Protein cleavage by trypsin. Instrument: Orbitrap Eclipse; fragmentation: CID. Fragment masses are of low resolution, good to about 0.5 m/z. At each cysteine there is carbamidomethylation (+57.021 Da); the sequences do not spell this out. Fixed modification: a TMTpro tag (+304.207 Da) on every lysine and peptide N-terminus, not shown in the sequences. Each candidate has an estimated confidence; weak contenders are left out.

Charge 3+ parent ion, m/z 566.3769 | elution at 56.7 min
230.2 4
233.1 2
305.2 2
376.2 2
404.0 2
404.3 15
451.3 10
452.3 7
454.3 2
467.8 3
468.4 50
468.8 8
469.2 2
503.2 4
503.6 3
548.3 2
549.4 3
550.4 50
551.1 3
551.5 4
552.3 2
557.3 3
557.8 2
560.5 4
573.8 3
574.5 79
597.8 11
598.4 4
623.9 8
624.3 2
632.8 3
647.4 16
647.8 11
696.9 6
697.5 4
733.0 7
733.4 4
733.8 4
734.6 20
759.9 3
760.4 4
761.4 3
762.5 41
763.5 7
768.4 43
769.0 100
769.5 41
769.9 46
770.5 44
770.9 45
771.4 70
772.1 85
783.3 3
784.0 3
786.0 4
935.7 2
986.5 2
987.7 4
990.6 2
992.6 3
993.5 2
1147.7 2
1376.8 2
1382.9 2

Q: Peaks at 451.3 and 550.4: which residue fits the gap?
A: A residue mass of 99.1, that of valine (V), matches the observed gap of 99.1.

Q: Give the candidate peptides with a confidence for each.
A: {"VVKPDVK": "99%"}

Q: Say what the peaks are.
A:
mz,ion
376.2,a1
404.3,b1
451.3,y1
468.4,b3^2
503.2,b2
550.4,y2
574.5,b5^2
597.8,y5^2
623.9,b6^2
647.8,y6^2
762.5,y4
763.5,y4 iso1
935.7,b3
1147.7,b5